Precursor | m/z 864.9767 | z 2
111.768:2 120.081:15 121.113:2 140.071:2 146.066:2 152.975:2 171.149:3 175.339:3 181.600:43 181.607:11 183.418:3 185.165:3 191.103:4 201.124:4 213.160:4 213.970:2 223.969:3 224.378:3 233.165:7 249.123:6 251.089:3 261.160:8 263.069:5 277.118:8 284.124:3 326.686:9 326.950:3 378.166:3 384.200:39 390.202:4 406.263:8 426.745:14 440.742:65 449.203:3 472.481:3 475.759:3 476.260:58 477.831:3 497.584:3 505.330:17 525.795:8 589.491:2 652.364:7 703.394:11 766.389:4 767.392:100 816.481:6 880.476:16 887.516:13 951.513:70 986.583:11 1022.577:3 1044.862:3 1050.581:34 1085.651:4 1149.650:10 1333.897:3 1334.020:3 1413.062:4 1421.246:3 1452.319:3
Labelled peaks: 191.103: y2; 406.263: b1; 505.330: b2; 652.364: b3; 767.392: b4; 880.476: b5; 951.513: b6; 1050.581: b7; 1149.650: b8; 449.203: y4-H2O; 703.394: b4-CH4SO; 816.481: b5-CH4SO; 887.516: b6-CH4SO; 986.583: b7-CH4SO; 1085.651: b8-CH4SO; 185.165: VL-CO internal; 213.160: VL internal; 233.165: LF-CO internal; 249.123: FE-CO internal; 261.160: LF internal; 263.069: M(+15.99)D internal; 277.118: FE internal; 378.166: FET internal; 390.202: LFE internal; 120.081: imm(F)
Peptide call: (+304.21)-TVM(+15.99)DLAVVLFETA
ID confidence: 99%
Could also be: none close
Modifications: a TMTpro tag on the N-terminus and oxidation on M3 | Theoretical neutral mass: 1727.9340 Da | Intensity explained: 54% | Bonds covered: 9 of 12 | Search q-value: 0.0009 | Taxon: Mus musculus | Observed mass: 1727.939 Da

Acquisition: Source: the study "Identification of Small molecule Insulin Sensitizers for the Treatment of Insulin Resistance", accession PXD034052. The analysed material came from Mus musculus. Conditions of this sample: multiplex: pooled TMTpro-16plex channels of mixed experimental conditions. Proteins were cut into peptides with trypsin. The instrument was Orbitrap Eclipse, and the fragmentation method was HCD.